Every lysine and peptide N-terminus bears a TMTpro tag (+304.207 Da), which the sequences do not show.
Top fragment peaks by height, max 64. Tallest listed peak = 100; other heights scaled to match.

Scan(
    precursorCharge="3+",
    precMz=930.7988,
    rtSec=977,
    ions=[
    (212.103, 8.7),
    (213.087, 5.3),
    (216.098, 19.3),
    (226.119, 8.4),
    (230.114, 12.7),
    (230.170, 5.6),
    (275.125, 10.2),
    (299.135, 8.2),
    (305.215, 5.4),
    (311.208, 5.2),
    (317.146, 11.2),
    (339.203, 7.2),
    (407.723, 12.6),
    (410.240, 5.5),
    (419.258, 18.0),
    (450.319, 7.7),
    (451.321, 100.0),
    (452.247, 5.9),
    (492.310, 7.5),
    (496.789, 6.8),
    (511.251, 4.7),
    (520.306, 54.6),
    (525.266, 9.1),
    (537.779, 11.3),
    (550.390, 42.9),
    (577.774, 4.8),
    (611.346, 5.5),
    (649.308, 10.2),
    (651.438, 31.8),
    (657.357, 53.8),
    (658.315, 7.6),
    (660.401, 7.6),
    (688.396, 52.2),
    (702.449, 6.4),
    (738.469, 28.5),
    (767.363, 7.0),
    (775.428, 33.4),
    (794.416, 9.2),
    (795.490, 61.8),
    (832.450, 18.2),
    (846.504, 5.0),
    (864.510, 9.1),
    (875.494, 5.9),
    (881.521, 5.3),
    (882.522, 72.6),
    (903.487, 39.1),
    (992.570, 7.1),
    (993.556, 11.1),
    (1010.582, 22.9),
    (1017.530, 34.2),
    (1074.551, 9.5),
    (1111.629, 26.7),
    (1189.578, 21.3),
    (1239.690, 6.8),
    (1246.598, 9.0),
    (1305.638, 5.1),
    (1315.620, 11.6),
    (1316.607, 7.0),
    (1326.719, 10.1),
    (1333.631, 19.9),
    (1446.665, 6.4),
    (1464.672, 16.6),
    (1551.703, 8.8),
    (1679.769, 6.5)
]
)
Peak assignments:
451.32 → y1 +K
550.39 → y2 +V
651.44 → y3 +T
738.47 → y4 +S
795.49 → y5 +G
882.52 → y6 +S
1010.58 → y7 +Q
1111.63 → y8 +T
1239.69 → y9 +Q
1326.72 → y10 +S
419.26 → b1 +N
520.31 → b2 +T
688.40 → b4 +PA
775.43 → b5 +S
832.45 → b6 +G
903.49 → b7 +A
1017.53 → b8 +N
1074.55 → b9 +G
1189.58 → b10 +D
1246.60 → b11 +G
1333.63 → b12 +S
1464.67 → b13 +M
1551.70 → b14 +S
1679.77 → b15 +Q
864.51 → y6-18
992.57 → y7-18
993.56 → y7-17
496.79 → y7-18^2
611.35 → y9-18^2
1315.62 → b12-18
1316.61 → b12-17
1446.67 → b13-18
492.31 → a2
660.40 → a4
875.49 → a7
1305.64 → a12
212.10 → internal QT-18
216.10 → internal SQ
230.11 → internal QT
299.14 → internal SQT-18
317.15 → internal SQT
305.22 → intact tag
Top candidate: NTPASGANGDGSMSQTQSGSTVK (firm, 99%)
Mods: only the fixed ones; Formula: C100[13C]14H190N30[15N]4O44S; Calculated mass: 2789.3747 Da; Precursor mass error: -0.0 ppm; Explained intensity: 81%; Backbone bonds with an ion: 21 of 22; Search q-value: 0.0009; Protein match: Protease 1 (P15636)

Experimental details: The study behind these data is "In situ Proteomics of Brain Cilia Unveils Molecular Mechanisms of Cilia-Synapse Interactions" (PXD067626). The biological source of the sample is Mus musculus. Conditions of this sample: extract: streptavidin-enriched biotinylated proteins; fraction: fraction 4. Proteolysis was carried out with trypsin. MS2 fragmentation method: HCD.